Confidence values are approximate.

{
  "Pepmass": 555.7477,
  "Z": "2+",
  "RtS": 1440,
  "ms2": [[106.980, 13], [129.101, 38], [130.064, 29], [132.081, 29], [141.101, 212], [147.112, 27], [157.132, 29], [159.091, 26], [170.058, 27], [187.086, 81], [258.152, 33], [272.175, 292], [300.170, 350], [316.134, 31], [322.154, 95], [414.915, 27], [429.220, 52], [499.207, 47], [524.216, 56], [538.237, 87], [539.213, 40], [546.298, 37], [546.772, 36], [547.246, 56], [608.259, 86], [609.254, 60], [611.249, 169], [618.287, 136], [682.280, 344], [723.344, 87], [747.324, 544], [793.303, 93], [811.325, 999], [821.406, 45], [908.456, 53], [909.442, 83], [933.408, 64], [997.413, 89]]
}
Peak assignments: 322.15 is y2, 524.22 is y4, 611.25 is y5, 682.28 is y6, 811.33 is y7, 997.41 is y8, 499.21 is y8^2, 300.17 is b2, 429.22 is b3, 547.25 is y5-CH4SO, 618.29 is y6-CH4SO, 747.32 is y7-CH4SO, 793.30 is y7-H2O, 933.41 is y8-CH4SO, 272.18 is a2, 159.09 is Imm-W
Best hit: LWEASSDM[Oxidation]R, near certain
Modified residues: oxidation on M8
Precursor error: -0.3 ppm
Backbone bonds with an ion: 6 of 8
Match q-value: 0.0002

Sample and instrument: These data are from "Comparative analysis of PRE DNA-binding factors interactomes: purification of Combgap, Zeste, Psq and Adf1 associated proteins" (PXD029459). Origin (species): Drosophila melanogaster. Conditions of this sample: strain: S2 cells; material: nuclear extract; extract: immunoprecipitation eluate. Peptides were produced with trypsin as the protease. Instrument used: Orbitrap Fusion Lumos.